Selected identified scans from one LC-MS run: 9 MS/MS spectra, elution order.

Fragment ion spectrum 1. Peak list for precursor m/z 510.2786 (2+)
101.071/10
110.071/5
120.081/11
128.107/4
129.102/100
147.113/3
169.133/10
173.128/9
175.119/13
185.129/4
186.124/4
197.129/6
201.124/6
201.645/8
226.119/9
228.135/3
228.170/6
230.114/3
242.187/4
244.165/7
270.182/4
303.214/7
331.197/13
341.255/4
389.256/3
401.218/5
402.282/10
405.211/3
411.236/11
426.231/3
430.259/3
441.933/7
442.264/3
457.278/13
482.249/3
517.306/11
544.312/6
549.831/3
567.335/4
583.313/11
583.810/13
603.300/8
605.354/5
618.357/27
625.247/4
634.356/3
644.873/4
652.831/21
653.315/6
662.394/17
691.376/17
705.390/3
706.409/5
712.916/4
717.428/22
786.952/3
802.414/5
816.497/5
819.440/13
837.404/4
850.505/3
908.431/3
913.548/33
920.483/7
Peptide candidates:
1) VTQFNVSPK (0.99)
Theoretical neutral mass: 1018.5447 Da
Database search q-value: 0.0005
Assignments:
ion	m/z
imm(Q)	101.071
imm(F)	120.081
y1-18	129.102
y1	147.113
a2	173.128
b2	201.124
y2	244.165
y3	331.197
y7-18(2+)	401.218
y4	430.259
y5	544.312
y6	691.376
y7-17	802.414
y7	819.440
y8	920.483
Another precursor seems to contribute: VKIKFTPQGKPVVTDVKR, charge 4, m/z 510.81; its peaks: y1 175.119, b2 228.170, y2 303.214, b3 341.255, y3 402.282, y4 517.306, y5 618.357, y6 717.428, y7 816.497, y8 913.548

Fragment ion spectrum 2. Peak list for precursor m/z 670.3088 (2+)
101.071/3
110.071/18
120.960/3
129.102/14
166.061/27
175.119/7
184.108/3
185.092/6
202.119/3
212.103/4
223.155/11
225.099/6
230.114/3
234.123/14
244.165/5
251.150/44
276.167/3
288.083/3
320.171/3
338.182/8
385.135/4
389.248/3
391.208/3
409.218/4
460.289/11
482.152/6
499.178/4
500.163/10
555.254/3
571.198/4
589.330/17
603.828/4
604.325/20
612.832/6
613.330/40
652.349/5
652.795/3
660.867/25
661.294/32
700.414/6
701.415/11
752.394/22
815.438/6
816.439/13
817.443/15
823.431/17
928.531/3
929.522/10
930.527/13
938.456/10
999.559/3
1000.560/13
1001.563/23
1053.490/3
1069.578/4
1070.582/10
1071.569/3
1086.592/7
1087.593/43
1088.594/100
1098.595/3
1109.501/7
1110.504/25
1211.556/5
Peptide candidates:
1) QTGDDAYEALTR (0.99)
Theoretical neutral mass: 1338.6052 Da
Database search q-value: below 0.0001
Assignments:
ion	m/z
a1	101.071
y1	175.119
a2	202.119
b2-18	212.103
b2	230.114
y2	276.167
int(GDD)	288.083
b4-17	385.135
y3	389.248
y4	460.289
b5-18	499.178
b5-17	500.163
b6-17	571.198
y5	589.330
y6	752.394
y7	823.431
y8	938.456
y9	1053.490
y10	1110.504
y11	1211.556
Another precursor seems to contribute: IHSAIDALNAGVR, charge 2, m/z 668.87; its peaks: b2 251.150, b3 338.182, b4 409.218, y7 700.414, y8 815.438, y10 999.559, y11 1086.592

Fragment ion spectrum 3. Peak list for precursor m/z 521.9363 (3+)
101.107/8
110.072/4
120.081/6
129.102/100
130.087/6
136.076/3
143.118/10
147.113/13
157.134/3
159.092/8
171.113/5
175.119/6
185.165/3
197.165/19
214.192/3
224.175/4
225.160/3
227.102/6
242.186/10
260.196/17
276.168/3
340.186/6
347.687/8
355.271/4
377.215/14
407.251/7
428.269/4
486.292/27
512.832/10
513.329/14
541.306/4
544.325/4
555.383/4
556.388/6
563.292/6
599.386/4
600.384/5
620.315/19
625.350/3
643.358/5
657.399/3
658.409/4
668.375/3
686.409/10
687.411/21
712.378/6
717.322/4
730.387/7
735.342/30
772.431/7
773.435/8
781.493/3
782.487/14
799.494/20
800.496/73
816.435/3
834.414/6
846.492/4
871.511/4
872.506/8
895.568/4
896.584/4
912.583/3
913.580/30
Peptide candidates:
1) KWINTSVDGWTTR (0.90)
2) KIWNTSVDGWTTR (0.10)
Theoretical neutral mass: 1562.7841 Da
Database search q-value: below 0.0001
Assignments, assuming the first:
ion	m/z
a1	101.107
imm(W)	159.092
y1	175.119
y2	276.168
y3	377.215
b3	428.269
y4	563.292
y5	620.315
b5-18	625.350
b5	643.358
b6-18	712.378
y6-18	717.322
b6	730.387
y6	735.342
y7	834.414
Another precursor seems to contribute: KILSLPELK, charge 2, m/z 520.84; its peaks: y1 147.113, b2 242.186, y2 260.196, b3 355.271, y4 486.292, b5 555.383, y6 686.409, y7 799.494, y8 912.583

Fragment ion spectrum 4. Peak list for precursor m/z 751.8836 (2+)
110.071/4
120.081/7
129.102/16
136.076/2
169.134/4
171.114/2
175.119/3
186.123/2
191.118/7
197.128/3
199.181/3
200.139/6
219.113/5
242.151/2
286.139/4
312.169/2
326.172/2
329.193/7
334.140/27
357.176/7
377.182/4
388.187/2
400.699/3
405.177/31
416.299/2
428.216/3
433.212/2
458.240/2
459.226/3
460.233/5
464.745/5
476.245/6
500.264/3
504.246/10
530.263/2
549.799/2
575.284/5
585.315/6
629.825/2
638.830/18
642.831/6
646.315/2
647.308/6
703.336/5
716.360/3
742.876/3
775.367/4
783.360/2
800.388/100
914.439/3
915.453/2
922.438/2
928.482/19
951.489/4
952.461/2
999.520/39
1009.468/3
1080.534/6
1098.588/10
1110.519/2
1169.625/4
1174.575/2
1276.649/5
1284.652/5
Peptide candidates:
1) AFDAVAKPGWMPGR (0.99)
Theoretical neutral mass: 1501.7500 Da
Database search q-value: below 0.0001
Assignments:
ion	m/z
imm(F)	120.081
int(AV)	171.114
y1	175.119
a2	191.118
int(AK)	200.139
b2	219.113
int(AVA)	242.151
int(DAV)	286.139
y3-17	312.169
y3	329.193
b3	334.140
int(DAVA)	357.176
a4	377.182
y7(2+)	400.699
b4	405.177
int(FDAV)	433.212
y4	460.233
y8(2+)	464.745
y9(2+)	500.264
b5	504.246
y10(2+)	549.799
b6	575.284
y11(2+)	585.315
y12(2+)	642.831
y5	646.315
y6	703.336
y13(2+)	716.360
precursor-18(2+)	742.876
y7-17	783.360
y7	800.388
y8	928.482
y9	999.520
y10	1098.588
y11	1169.625
b11	1174.575
y12	1284.652
Another precursor seems to contribute: ILPVEGTDFDLRK, charge 2, m/z 751.92; its peaks: y3 416.299, y8 951.489, y9 1080.534, y11 1276.649

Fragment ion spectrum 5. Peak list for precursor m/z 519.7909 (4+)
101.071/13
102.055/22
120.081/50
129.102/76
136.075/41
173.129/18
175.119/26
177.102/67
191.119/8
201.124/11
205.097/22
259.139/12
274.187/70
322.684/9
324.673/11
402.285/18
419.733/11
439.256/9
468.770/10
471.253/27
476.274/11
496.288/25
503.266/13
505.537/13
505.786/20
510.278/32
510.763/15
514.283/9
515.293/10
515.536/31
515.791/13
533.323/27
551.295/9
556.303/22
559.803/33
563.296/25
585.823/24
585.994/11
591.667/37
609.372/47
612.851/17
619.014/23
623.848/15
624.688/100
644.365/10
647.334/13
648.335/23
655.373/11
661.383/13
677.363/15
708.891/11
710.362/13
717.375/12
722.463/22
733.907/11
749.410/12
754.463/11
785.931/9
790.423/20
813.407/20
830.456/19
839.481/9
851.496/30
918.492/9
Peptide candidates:
1) GFVERQLKSLQEQMKVR (0.99)
Theoretical neutral mass: 2075.1310 Da
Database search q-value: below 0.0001
Assignments:
ion	m/z
imm(Q)	101.071
imm(E)	102.055
imm(F)	120.081
int(SL-28)	173.129
y1	175.119
a2	177.102
int(SL)	201.124
b2	205.097
y2	274.187
y5-17(2+)	322.684
y3	402.285
y15(4+)	468.770
y16(4+)	505.537
y16(4+) isotope	505.786
b9-18(2+)	514.283
precursor-18(4+)	515.293
precursor-17(4+)	515.536
precursor-17(4+) isotope	515.791
y4	533.323
y9-17(2+)	551.295
y9(2+)	559.803
y14(3+)	591.667
y10(2+)	623.848
y15(3+)	624.688
y5	661.383
b6	717.375
y6	790.423
b7	830.456
y7	918.492

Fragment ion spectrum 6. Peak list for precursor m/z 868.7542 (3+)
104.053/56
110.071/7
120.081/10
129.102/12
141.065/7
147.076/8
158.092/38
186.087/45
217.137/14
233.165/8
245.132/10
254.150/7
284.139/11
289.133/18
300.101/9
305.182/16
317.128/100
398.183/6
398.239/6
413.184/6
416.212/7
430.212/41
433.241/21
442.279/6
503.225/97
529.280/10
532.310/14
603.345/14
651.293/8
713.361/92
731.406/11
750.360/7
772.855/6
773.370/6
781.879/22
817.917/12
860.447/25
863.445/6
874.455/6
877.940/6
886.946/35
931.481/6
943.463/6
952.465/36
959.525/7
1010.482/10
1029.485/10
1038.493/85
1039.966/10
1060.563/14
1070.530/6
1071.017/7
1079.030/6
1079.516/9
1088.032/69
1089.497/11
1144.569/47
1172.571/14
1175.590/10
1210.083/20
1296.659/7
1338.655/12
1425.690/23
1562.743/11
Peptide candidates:
1) NAMLVGDMPIHSYDTVEQAVQSAK (0.99)
Theoretical neutral mass: 2603.2360 Da
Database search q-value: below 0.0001
Assignments:
ion	m/z
imm(M)	104.053
imm(H)	110.071
y1-18	129.102
a2	158.092
b2	186.087
int(ML-28)	217.137
int(ML)	245.132
a3	289.133
b3-17	300.101
y3	305.182
b3	317.128
b4-17	413.184
y4-17	416.212
b4	430.212
y4	433.241
b5	529.280
y5	532.310
y6	603.345
y7	731.406
b14(2+)	772.855
y14-17(2+)	773.370
y14(2+)	781.879
y8	860.447
y16-18(2+)	877.940
y16(2+)	886.946
y17-18(2+)	943.463
y17(2+)	952.465
y9	959.525
y19-18(2+)	1029.485
y19(2+)	1038.493
y10	1060.563
y20-17(2+)	1079.516
y20(2+)	1088.032
y21(2+)	1144.569
y11	1175.590
y22(2+)	1210.083
y12	1338.655
y13	1425.690
y14	1562.743

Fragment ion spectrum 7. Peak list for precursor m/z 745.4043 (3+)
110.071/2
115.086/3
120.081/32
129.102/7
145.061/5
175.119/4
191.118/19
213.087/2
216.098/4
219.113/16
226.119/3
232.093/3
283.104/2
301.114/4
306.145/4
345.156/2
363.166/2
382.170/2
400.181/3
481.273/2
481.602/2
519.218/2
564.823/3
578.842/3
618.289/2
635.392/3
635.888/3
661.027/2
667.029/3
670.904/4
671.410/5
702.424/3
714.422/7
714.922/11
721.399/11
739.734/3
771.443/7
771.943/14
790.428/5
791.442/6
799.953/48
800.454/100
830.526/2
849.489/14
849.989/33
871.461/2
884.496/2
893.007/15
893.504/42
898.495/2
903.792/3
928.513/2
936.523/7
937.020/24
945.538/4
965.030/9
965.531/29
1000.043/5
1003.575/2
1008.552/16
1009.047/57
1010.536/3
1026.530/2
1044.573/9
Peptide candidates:
1) FASGSSVGNSALGAIVLAEATRR (0.99)
Theoretical neutral mass: 2233.1815 Da
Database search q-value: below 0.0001
Assignments:
ion	m/z
imm(F)	120.081
y1	175.119
a2	191.118
int(ASG)	216.098
b2	219.113
int(SGS)	232.093
b3	306.145
b4-18	345.156
b4	363.166
b6-18	519.218
y11(2+)	578.842
b7-18	618.289
y12(2+)	635.392
y13(2+)	670.904
y13(2+) isotope	671.410
y14(2+)	714.422
y14(2+) isotope	714.922
precursor-17(3+)	739.734
y15(2+)	771.443
y16-17(2+)	791.442
y16(2+)	799.953
y17(2+)	849.489
y18-17(2+)	884.496
y18(2+)	893.007
y19(2+)	936.523
y20(2+)	965.030
y21-17(2+)	1000.043
y21(2+)	1008.552

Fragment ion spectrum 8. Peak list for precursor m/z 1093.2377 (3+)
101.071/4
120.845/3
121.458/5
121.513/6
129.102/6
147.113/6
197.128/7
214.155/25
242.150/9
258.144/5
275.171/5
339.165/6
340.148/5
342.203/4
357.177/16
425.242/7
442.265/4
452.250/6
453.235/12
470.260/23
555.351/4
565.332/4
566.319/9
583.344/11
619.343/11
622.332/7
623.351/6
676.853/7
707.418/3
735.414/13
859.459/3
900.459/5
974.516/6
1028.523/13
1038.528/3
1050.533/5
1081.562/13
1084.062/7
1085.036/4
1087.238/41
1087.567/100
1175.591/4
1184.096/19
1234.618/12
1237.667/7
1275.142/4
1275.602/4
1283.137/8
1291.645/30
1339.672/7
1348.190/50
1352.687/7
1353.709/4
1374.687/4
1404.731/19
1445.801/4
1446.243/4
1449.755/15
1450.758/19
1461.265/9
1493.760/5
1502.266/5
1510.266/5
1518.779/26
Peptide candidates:
1) QIDLIINTPVDRTSMIDDSFIRMQSIQK (0.90)
Theoretical neutral mass: 3276.6846 Da
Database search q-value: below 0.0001
Assignments:
ion	m/z
a1	101.071
y1-18	129.102
y1	147.113
int(PV)	197.128
a2	214.155
b2	242.150
y2-17	258.144
y2	275.171
b3-18	339.165
b3-17	340.148
int(IDL)	342.203
b3	357.177
a4	442.265
b4-18	452.250
b4-17	453.235
b4	470.260
a5	555.351
b5-18	565.332
b5-17	566.319
b5	583.344
y10(2+)	619.343
y11(2+)	676.853
y25(3+)	974.516
y17(2+)	1028.523
precursor-18(3+)	1087.238
precursor-17(3+)	1087.567
y20-17(2+)	1175.591
y20(2+)	1184.096
y21(2+)	1234.618
y10	1237.667
y22-17(2+)	1283.137
y22(2+)	1291.645
y23-17(2+)	1339.672
y23(2+)	1348.190
y11	1352.687
y24(2+)	1404.731
y25(2+)	1461.265
b26-17(2+)	1493.760
b26(2+)	1502.266
y26-17(2+)	1510.266
y26(2+)	1518.779

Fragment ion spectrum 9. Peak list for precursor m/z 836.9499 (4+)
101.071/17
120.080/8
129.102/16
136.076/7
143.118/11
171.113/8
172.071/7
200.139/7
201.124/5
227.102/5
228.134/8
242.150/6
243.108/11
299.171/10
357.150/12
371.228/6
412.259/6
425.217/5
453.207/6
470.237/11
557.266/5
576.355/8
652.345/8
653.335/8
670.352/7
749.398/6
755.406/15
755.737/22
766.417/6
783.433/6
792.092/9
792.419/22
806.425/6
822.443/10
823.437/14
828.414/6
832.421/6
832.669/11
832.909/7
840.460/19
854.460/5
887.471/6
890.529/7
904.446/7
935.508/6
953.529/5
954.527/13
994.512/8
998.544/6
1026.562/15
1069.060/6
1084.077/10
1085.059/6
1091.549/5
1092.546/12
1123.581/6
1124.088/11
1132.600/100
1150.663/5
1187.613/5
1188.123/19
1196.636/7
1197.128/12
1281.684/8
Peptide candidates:
1) NGANISLLGIQPDGSSIEWNKFIWKGLKMK (0.99)
Theoretical neutral mass: 3343.7751 Da
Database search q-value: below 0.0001
Assignments:
ion	m/z
imm(Q)	101.071
imm(F)	120.080
y1-18	129.102
int(LG-28)	143.118
int(LG)	171.113
b2	172.071
int(NI-28)	200.139
int(IS)	201.124
int(NI)	228.134
int(IQ)	242.150
b3	243.108
int(ANI)	299.171
b4	357.150
int(SLLG)	371.228
b5-17	453.207
b5	470.237
b6	557.266
y5	576.355
b7-18	652.345
b7-17	653.335
b7	670.352
y19(3+)	755.406
y19(3+) isotope	755.737
b8-17	766.417
b8	783.433
b9-18	822.443
b9-17	823.437
b9	840.460
y13(2+)	854.460
y7	890.529
b10	953.529
y15(2+)	954.527
y17(2+)	1026.562
y18(2+)	1084.077
y19-18(2+)	1123.581
y19-17(2+)	1124.088
y19(2+)	1132.600
y9	1150.663
y20-18(2+)	1187.613
y20-17(2+)	1188.123
y20(2+)	1196.636
y20(2+) isotope	1197.128
y22(2+)	1281.684

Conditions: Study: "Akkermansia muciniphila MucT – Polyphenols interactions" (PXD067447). The origin of the sample is Akkermansia muciniphila ATCC BAA-835. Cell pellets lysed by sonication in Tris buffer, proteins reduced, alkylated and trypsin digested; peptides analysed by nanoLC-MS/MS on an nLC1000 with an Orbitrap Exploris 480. The sample: strain: MucT (ATCC BAA-835); material: cells; medium: basal medium; treatment: vehicle control; time: 12 h. Protease used: trypsin. Fragment spectra were generated by HCD and measured on Orbitrap Exploris 480.